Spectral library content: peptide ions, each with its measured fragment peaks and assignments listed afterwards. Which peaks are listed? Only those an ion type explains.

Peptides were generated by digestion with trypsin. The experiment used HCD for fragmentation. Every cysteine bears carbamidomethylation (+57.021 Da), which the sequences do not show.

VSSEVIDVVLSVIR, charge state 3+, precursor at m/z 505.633
175.1193   43 y1
187.1078   17 b2
201.1242   13 internal LS
217.0829   19 internal SE
229.1182   11 internal EV
271.1761   14 y2-NH3
304.1147   13 internal SSE
385.1740   17 b4-H2O
387.2731   27 y3
403.1856   14 b4
474.3052   100 y4
502.2540   17 b5
587.3873   92 y5
686.4604   28 y6
730.3591   30 b7
Posterior probability: 0.99

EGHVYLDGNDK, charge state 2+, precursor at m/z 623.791
86.0971   12 immonium L/I
88.0401   7 immonium D
102.0556   9 a1
110.0717   100 immonium H
129.1025   42 y1-H2O
130.0865   21 y1-NH3
136.0758   15 immonium Y
147.1131   34 y1
195.0878   10 internal GH
209.1399   19 internal HV-CO
237.1349   17 internal HV
244.1293   8 y2-H2O
262.1402   22 y2
263.1388   12 internal VY
296.1366   5 a3
306.1204   44 b3-H2O
324.1306   99 b3
376.1819   6 y3
395.2048   13 a4
402.1261   8 internal DGND
405.1877   17 b4-H2O
416.1793   7 y4-NH3
423.1982   22 b4
433.2031   34 y4
530.7546   18 y9 2+
548.2316   22 y5
559.2673   5 y10 2+
568.2523   6 b5-H2O
586.2675   12 b5
614.7814   15 prec-H2O 2+
661.3163   21 y6
699.3433   6 b6
824.3796   54 y7
923.4465   28 y8
Posterior probability: 0.99

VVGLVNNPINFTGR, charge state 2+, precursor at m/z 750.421
120.0811   85 immonium F
129.1028   11 internal VG-CO
143.1181   41 internal GL-CO
157.0976   9 internal VG
171.1130   44 internal GL
171.1493   67 a2
175.1191   17 y1
183.1492   10 internal PI-CO
199.1444   49 b2
211.1445   7 internal PI
214.1193   11 internal VN
229.0939   7 internal NN
232.1407   7 y2
256.1657   89 b3
270.1812   36 internal VGL
325.1882   9 internal NPI
333.1887   15 y3
341.2547   39 a4
369.2500   35 b4
480.2583   15 y4
594.2997   22 y5
787.4046   6 y7-NH3
804.4364   100 y7
918.4779   30 y8
1015.4944   10 y9-NH3
1032.5226   80 y9
1131.5906   43 y10
1301.6971   38 y12
Posterior probability: 0.99